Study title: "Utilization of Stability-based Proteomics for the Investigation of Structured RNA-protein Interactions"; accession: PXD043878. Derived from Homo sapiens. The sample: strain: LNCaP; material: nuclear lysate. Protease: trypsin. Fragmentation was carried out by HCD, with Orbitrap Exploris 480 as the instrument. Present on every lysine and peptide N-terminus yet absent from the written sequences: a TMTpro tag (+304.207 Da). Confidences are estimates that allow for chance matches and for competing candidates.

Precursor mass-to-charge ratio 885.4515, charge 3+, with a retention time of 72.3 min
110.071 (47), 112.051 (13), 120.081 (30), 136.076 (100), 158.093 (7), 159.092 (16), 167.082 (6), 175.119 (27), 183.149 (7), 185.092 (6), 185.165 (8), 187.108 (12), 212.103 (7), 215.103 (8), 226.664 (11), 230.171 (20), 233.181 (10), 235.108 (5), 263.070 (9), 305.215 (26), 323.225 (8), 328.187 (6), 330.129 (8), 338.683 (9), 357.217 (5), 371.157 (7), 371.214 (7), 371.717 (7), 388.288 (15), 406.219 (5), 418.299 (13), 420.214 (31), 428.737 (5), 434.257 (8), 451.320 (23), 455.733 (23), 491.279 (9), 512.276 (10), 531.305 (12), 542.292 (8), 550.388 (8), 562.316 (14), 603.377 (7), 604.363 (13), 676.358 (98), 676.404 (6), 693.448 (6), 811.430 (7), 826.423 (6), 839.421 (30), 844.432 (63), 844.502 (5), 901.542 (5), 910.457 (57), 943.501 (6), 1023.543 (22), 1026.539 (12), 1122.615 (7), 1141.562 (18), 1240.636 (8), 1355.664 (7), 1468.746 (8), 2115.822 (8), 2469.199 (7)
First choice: EGANYALVIDVDM(+15.99)VPSEGLWR (99%)
PTMs: oxidation on M13
Chemical formula: C112[13C]7H185N27[15N]2O37S
Calculated mass: 2653.3382 Da
Precursor mass error: -2.1 ppm
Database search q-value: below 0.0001
Species: Homo sapiens
Measured neutral mass: 2653.333 Da
Order not fixed by the main ion series: I9-M13, P15-E17, G18-W20
Fragment matches:
136.076 imm Y
158.093 y1-NH3
159.092 imm W
167.082 int(PS-H2O)
175.119 y1
185.092 int(PS)
187.108 int(DV-CO)
215.103 int(DV)
235.108 int(YA)
263.070 int(DM(+15.99))
305.215 whole tag
328.187 int(VID)
330.129 int(DVD)
371.157 int(PSEG)
434.257 b1
491.279 b2
531.305 y4
562.316 b3
676.358 b4
811.430 a5
826.423 y7-H2O
839.421 b5
844.432 y7
910.457 b6
943.501 y8
1023.543 b7
1026.539 y9-CH4SO
1122.615 b8
1141.562 y10-CH4SO
1240.636 y11-CH4SO
1355.664 y12-CH4SO
1468.746 y13-CH4SO